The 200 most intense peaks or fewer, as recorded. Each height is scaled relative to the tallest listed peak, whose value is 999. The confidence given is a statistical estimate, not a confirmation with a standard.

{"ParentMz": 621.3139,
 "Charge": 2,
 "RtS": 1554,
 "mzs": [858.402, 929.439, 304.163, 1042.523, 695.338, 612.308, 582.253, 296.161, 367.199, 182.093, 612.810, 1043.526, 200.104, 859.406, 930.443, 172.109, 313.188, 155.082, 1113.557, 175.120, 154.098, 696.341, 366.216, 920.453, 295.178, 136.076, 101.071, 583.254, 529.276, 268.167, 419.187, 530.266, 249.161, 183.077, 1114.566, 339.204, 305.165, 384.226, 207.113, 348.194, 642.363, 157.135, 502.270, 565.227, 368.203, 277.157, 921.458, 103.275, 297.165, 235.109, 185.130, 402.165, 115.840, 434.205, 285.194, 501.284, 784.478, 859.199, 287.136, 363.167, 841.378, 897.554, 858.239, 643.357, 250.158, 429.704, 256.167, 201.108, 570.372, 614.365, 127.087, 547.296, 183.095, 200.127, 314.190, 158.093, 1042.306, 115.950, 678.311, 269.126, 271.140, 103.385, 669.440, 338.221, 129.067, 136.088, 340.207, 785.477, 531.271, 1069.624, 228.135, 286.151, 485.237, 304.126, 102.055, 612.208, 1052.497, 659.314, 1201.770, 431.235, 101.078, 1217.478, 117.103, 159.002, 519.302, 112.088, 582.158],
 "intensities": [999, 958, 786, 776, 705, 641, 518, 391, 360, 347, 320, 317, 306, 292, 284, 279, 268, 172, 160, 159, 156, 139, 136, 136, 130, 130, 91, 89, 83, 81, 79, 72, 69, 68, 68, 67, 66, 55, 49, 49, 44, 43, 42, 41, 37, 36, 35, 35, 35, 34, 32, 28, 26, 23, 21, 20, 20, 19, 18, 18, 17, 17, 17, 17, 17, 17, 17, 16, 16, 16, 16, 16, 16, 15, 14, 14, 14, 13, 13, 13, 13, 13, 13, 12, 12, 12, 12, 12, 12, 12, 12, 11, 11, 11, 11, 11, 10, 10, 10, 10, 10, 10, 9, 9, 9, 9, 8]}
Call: QALAYIYDER
Reliability: 0.99
Elemental formula: C56H84N14O18; Theoretical neutral mass: 1240.6088 Da; Mass error: +3.6 ppm; Matched intensity: 91%; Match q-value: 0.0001; Stretches of unproven order: none
What each peak is:
- y1, 175.12
- y2, 304.16
- y3, 419.19
- y4, 582.25
- y5, 695.34
- y6, 858.40
- y6(2+), 429.70
- y7, 929.44
- y8, 1042.52
- y9, 1113.56
- b2, 200.10
- b3, 313.19
- b4, 384.23
- y1-NH3, 158.09
- y2-H2O, 286.15
- y2-NH3, 287.14
- y3-NH3, 402.17
- y4-NH3, 565.23
- y5-NH3, 678.31
- y6-NH3, 841.38
- b2-H2O, 182.09
- b2-NH3, 183.08
- b3-H2O, 295.18
- b3-NH3, 296.16
- b4-H2O, 366.22
- b4-NH3, 367.20
- b5-H2O, 529.28
- b5-NH3, 530.27
- b6-H2O, 642.36
- b8-H2O, 920.45
- a1, 101.07
- a2, 172.11
- a3, 285.19
- precursor-H2O(2+), 612.31
- internal-AL-CO, 157.14
- internal-AL, 185.13
- internal-AY-CO, 207.11
- internal-AY, 235.11
- internal-YI-CO, 249.16
- internal-ALA, 256.17
- internal-YI, 277.16
- internal-LAY, 348.19
- immonium E, 102.06
- immonium R-NH3, 112.09
- immonium Y, 136.08
- b2-H2O+i, 183.10
- b2+i, 201.11
- b3-NH3+i, 297.17
- y2+i, 305.17
- b3+i, 314.19
- b4-NH3+i, 368.20
- b5-NH3+i, 531.27
- y4+i, 583.25
- precursor-H2O(2+)+i, 612.81
- y5+i, 696.34
- y6+i, 859.41
- b8-H2O+i, 921.46
- y7+i, 930.44
- y8+i, 1043.53
- y9+i, 1114.57

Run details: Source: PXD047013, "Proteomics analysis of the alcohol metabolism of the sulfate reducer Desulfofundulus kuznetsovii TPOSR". The sample is from Desulfofundulus sp. TPOSR. Sample conditions: strain: TPOSR (DSM 110707); genome: GCF_011393055.1; material: cells; treatment: lactate (20 mM) as electron donor; time: mid-exponential phase. Digestion enzyme: trypsin. Acquisition details: instrument Orbitrap Exploris 480, fragmentation HCD.